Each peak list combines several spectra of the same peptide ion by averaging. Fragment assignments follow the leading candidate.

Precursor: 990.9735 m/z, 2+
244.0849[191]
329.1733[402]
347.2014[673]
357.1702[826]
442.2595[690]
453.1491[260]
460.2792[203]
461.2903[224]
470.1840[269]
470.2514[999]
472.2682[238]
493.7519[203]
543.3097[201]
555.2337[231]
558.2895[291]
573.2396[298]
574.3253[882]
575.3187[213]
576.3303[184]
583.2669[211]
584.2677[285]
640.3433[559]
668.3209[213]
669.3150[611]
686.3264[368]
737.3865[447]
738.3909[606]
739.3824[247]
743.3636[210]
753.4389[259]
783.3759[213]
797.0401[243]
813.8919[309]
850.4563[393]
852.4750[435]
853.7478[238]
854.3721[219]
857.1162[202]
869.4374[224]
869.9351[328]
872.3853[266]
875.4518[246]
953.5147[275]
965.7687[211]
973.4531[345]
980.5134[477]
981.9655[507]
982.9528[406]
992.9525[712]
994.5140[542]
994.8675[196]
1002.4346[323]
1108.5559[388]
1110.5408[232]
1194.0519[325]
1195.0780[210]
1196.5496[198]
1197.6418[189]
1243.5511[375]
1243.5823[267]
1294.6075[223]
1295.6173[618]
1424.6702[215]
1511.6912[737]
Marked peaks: 347.2014 is y(3), 460.2792 is y(4), 575.3187 is y(5), 738.3909 is y(6), 980.5134 is y(8), 1295.6173 is y(11), 1424.6702 is y(12), 1511.6912 is y(13), 869.4374 is y(15)^2, 244.0849 is b(3), 357.1702 is b(4), 470.2514 is b(5), 686.3264 is b(7), 743.3636 is b(8), 872.3853 is b(9), 1243.5823 is b(12), 558.2895 is y(5)-NH3, 668.3209 is b(7)-H2O, 854.3721 is b(9)-H2O, 981.9655 is precursor-H2O^2, 739.3824 is y(6) isotope, 869.9351 is y(15)^2 isotope
Ranking:
  GGELISEGEEELYN(+0.98)LATR	very high, 99%
Calculated monoisotopic mass: 1979.9324 Da; Order not shown by the fragments: G1-E3, E11-L12, A16-R18

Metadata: organism=Zea mays. Tandem mass spectra were obtained by CID.